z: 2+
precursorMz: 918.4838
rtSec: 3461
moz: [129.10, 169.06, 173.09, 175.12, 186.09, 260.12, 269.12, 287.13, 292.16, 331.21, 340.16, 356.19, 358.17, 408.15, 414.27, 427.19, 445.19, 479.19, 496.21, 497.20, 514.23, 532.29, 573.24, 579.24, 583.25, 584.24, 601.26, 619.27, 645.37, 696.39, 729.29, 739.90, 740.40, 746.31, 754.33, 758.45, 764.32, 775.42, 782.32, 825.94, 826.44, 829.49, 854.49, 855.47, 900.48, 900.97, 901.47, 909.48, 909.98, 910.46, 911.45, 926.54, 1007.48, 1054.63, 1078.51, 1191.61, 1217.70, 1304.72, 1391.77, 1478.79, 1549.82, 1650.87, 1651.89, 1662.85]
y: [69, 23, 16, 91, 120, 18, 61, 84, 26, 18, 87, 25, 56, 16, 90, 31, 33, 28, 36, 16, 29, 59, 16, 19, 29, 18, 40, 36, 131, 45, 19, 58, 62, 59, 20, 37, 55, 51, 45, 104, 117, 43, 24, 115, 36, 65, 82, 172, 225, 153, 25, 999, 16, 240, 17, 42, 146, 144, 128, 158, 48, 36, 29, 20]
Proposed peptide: GQTASSSYKPAILSNGVR (0.99)
Modifications: none; Elemental formula: C78H130N24O27; Calculated monoisotopic mass: 1834.9537 Da; Matched intensity: 79%; Backbone bonds with an ion: 14 of 17; Observed mass: 1834.953 Da; Residues whose order the peaks leave open: G1-Q2, S14-N15, G16-V17
Peak assignments: 175.12 is y1, 331.21 is y3, 532.29 is y5, 645.37 is y6, 758.45 is y7, 829.49 is y8, 926.54 is y9, 1054.63 is y10, 1217.70 is y11, 1304.72 is y12, 1391.77 is y13, 696.39 is y13(2+), 1478.79 is y14, 739.90 is y14(2+), 1549.82 is y15, 775.42 is y15(2+), 1650.87 is y16, 825.94 is y16(2+), 186.09 is b2, 287.13 is b3, 358.17 is b4, 619.27 is b7, 782.32 is b8, 1007.48 is b10, 1078.51 is b11, 1191.61 is b12, 169.06 is b2-NH3, 269.12 is b3-H2O, 340.16 is b4-H2O, 427.19 is b5-H2O, 514.23 is b6-H2O, 601.26 is b7-H2O, 764.32 is b8-H2O, 754.33 is a8, 909.48 is precursor-H2O(2+), 909.98 is precursor-NH3(2+), 173.09 is internal TA, 260.12 is internal TAS, 292.16 is internal YK, 740.40 is y14(2+) M+1, 826.44 is y16(2+) M+1

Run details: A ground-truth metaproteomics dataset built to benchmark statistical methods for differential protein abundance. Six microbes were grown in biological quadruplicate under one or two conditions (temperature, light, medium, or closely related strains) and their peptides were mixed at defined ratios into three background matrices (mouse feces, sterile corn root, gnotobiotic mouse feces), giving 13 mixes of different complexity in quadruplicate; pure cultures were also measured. Protein digestion was performed with trypsin. Acquisition details: instrument Orbitrap Exploris 480, fragmentation HCD.